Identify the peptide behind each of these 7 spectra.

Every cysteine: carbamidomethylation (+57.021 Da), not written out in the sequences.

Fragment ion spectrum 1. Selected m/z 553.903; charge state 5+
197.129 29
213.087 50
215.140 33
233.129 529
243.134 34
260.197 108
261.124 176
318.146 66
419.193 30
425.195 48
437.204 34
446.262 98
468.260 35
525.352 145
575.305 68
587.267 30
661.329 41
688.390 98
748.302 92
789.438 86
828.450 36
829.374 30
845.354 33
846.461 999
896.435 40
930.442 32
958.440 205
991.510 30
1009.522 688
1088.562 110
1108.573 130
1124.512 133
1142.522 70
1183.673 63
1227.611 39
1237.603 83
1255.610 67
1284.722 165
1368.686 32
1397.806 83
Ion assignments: 958.440 b9, 1284.722 y12, 1124.512 b11-H2O, 748.302 b7, 1237.603 b12-H2O, 1397.806 y13, 1142.522 b11, 1255.610 b12, 1183.673 y11, 1227.611 a12, 845.354 b8, 1368.686 b13, 930.442 a9
Leading candidate: HSDAEHAPIPSLLLTAAVHHHLIGTK
P(correct): 0.90

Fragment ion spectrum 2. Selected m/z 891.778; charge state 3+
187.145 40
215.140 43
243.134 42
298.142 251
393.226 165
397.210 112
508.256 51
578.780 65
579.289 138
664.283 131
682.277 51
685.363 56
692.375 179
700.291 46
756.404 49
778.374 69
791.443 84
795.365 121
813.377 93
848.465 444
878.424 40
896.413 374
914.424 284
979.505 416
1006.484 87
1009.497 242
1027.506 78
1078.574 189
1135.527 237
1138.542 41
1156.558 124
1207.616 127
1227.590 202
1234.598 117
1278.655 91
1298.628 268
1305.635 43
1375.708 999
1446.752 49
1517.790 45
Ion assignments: 1375.708 y13, 848.465 y8, 979.505 y9, 896.413 b9-H2O, 914.424 b9, 1298.628 b13, 298.142 internal PAE, 1009.497 b10-H2O, 1227.590 b12, 1078.574 y10, 692.375 y6, 393.226 y3, 579.289 y5, 1207.616 y11, 1156.558 b11, 795.365 b8-H2O, 397.210 internal PAEV, 813.377 b8, 1278.655 y12, 791.443 y7, 1027.506 b10, 578.780 b11++, 682.277 b7-H2O, 508.256 y4, 1446.752 y14, 700.291 b7, 1517.790 y15, 215.140 internal IT, 243.134 internal IE, 1138.542 b11-H2O, 187.145 internal IT-CO
Leading candidate: AEHTSSSITIEAAPAEVMGVIADFAR
P(correct): 0.99

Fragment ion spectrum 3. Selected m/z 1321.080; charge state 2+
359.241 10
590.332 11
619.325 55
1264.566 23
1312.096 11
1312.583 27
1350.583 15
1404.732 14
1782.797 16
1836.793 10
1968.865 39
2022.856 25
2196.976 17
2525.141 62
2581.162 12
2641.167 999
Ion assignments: 2641.167 prec, 619.325 y5, 1968.865 y17, 1312.583 prec-NH3++, 2022.856 b18, 2196.976 y19, 1782.797 y15, 1350.583 y12, 359.241 y3, 1836.793 b16
Leading candidate: DLSEVEGERFEASEEEADMELAR
P(correct): 0.90

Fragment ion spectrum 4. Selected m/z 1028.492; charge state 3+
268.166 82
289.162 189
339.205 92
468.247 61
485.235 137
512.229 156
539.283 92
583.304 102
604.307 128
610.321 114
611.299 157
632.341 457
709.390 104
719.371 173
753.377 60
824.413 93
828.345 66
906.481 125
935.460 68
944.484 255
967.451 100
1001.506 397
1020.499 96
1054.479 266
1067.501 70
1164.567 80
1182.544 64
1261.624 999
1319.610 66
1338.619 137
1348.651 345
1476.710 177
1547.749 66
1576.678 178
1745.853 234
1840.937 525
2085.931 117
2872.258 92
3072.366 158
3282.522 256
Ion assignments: 1261.624 y12, 632.341 y6, 1001.506 y10, 1348.651 y13, 944.484 y9, 1745.853 y18, 1476.710 y15, 719.371 y7, 485.235 internal PTAGAS, 1338.619 b15, 610.321 b7, 709.390 b8, 824.413 b9, 339.205 internal PVAA, 539.283 b6, 268.166 internal PVA, 1164.567 y11, 1547.749 y16, 468.247 b5
Leading candidate: AAEPVAAVDAEAGGEPTAGASPYGPQSPGPYAK
P(correct): 0.90

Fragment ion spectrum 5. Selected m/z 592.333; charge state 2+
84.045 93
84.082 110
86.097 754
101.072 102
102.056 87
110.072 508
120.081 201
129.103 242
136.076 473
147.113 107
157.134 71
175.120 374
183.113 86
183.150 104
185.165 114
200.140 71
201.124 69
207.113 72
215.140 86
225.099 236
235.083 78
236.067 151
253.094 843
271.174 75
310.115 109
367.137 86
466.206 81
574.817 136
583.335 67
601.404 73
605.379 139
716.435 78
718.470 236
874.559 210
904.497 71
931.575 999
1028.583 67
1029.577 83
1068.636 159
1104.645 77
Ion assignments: 931.575 y9, 253.094 b2, 86.097 imm(L/I), 110.072 imm(H), 175.120 y1, 225.099 a2, 718.470 y6, 874.559 y8, 120.081 imm(F), 1068.636 y10, 605.379 y5, 310.115 b3, 367.137 b4, 466.206 b5, 235.083 b2-H2O, 271.174 y2-NH3, 583.335 prec-H2O++
Leading candidate: DHGGVLFAVLR
P(correct): 0.99

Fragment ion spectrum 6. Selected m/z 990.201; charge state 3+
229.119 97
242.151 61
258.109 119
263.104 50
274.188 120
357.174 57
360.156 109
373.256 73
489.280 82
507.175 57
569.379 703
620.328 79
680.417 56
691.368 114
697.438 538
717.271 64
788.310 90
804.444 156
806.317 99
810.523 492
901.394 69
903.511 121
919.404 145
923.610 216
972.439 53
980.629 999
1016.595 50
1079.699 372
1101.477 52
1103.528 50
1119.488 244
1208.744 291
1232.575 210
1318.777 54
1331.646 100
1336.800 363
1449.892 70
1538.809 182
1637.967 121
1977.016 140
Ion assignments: 980.629 y9, 569.379 y5, 697.438 y6, 810.523 y7, 1079.699 y10, 1336.800 y12, 1208.744 y11, 1119.488 b10, 923.610 y8, 1232.575 b11, 919.404 b8, 1637.967 y15, 274.188 y2, 258.109 internal QE, 1331.646 b12, 806.317 b7, 229.119 b2, 788.310 b7-H2O, 373.256 y3, 1449.892 y13, 901.394 b8-H2O, 717.271 b6-H2O, 242.151 internal IQ, 507.175 internal FDED, 680.417 y6-NH3, 972.439 b9-H2O, 1101.477 b10-H2O, 263.104 internal FD, 1016.595 y19-H2O++
Leading candidate: EVFDEDALAELVTSIQEVGLLQPVVVR
P(correct): 0.99

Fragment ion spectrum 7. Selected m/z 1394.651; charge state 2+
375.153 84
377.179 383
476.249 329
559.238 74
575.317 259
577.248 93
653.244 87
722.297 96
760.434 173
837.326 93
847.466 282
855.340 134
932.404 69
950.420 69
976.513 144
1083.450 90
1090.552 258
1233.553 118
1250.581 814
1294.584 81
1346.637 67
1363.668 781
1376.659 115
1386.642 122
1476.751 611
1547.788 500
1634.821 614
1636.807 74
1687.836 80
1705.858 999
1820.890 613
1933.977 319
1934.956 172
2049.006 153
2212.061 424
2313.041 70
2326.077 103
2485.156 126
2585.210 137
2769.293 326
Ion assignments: 1705.858 y16, 1250.581 y11, 1363.668 y12, 1634.821 y15, 1820.890 y17, 1476.751 y13, 1547.788 y14, 2212.061 y20, 377.179 y3, 476.249 y4, 1933.977 y18, 847.466 y8, 575.317 y5, 1090.552 y10, 760.434 y7, 2049.006 y19, 976.513 y9, 855.340 b8, 2485.156 y23, 1233.553 y11-NH3, 722.297 b7-H2O, 577.248 b6, 837.326 b8-H2O, 1083.450 b10, 375.153 internal TGTD, 1687.836 y16-H2O, 559.238 b6-H2O, 950.420 b9-H2O, 1346.637 y12-NH3
Leading candidate: TTTGTDYDLDASALLCNESGKVVSDR
P(correct): 0.99

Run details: This sample is of Streptomyces rimosus subsp. rimosus origin. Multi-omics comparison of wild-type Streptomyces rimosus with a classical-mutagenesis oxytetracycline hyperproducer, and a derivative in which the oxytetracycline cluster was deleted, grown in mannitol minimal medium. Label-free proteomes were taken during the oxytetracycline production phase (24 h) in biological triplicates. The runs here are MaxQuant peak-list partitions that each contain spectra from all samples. Protease for the digest: trypsin. Analysis was carried out on Q Exactive HF. Multiply charged fragments may be listed at their singly charged m/z, since the data were charge-deconvoluted.